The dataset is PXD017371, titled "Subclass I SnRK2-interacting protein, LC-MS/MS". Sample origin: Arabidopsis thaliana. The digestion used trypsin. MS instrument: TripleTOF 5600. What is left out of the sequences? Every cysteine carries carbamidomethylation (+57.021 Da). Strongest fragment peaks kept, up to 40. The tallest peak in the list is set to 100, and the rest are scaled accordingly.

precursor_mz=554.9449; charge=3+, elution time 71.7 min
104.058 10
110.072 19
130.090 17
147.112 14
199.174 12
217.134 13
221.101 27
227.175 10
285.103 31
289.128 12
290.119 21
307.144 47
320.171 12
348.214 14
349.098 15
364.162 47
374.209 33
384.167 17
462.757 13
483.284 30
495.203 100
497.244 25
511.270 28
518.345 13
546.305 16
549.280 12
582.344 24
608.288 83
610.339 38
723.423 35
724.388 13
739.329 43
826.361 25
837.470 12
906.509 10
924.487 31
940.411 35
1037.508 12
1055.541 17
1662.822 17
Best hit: LIM[+15.9949]HVINSMLMGCK [99%]
Modified residues: oxidation on M3
Formula: C70H123N19O19S4
Calculated monoisotopic mass: 1661.8125 Da
Error: +0.2 ppm
Share of listed intensity explained: 76%
Bonds covered: 12 of 13
Order taken from the database: none
Identified fragments: imm. H at 110.072 | y1 at 147.112 | b2 at 227.175 | M[+15.9949]H internal at 285.103 | y2-NH3 at 290.119 | y2 at 307.144 | MGC internal at 349.098 | y3 at 364.162 | b3 at 374.209 | M[+15.9949]HV internal at 384.167 | b8++ at 462.757 | y4 at 495.203 | b4 at 511.270 | a5 at 582.344 | y5 at 608.288 | b5 at 610.339 | b6 at 723.423 | y6 at 739.329 | y7 at 826.361 | b7 at 837.470 | b8 at 924.487 | y8 at 940.411 | b9-H2O at 1037.508 | b9 at 1055.541 | prec at 1662.822